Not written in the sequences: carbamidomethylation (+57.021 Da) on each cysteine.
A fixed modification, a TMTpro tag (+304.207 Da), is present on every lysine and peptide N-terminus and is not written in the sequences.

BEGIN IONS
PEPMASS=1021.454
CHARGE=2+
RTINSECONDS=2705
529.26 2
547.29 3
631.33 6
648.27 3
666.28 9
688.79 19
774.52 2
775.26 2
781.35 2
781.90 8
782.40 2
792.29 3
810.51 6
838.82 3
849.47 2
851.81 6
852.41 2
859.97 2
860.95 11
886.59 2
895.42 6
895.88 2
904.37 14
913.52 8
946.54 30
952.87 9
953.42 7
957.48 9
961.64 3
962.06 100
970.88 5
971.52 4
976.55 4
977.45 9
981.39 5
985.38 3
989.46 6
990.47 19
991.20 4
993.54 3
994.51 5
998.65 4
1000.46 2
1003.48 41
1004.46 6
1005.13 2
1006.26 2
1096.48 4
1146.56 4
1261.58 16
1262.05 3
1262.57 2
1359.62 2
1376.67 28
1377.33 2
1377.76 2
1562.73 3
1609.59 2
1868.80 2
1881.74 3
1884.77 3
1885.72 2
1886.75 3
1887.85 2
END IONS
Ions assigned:
666.28,y6
781.35,y7 +D
1096.48,y10 +AED
774.52,b4
946.54,b6 +GD
1146.56,b8 +AE
1261.58,b9 +D
1376.67,b10 +D
688.79,b10²⁺
1562.73,b11 +W
860.95,b13²⁺ +GT
904.37,b14²⁺ +S
962.06,b15²⁺ +N(+0.98)
648.27,y6-H2O
1000.46,b7-NH3
1359.62,b10-NH3
952.87,b15-H2O²⁺
989.46,a7
Suggested sequence: QRGQGDAEDDWGTSN(+0.98)T
P(correct): 98%
Runners-up: none
Molecular formula: C76[13C]7H125N23[15N]2O35
Monoisotopic mass: 2040.8945 Da
Intensity explained: 54%
Bond coverage: 9 of 15
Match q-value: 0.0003
Source protein: Uncharacterized protein (KY5_2520, A0A291Q7L0)
Location: 85-100
Order not fixed by the main ion series: Q1-Q4, G5-D6, A7-E8, G12-T13

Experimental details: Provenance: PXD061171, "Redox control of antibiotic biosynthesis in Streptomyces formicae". The sample under study is from Streptomyces formicae. The sample: material: whole-cell biomass; medium: SFM agar; time: 5 days growth. Protease used: trypsin. Setup: Orbitrap Eclipse, CID. Fragment masses are of low resolution, good to about 0.5 m/z.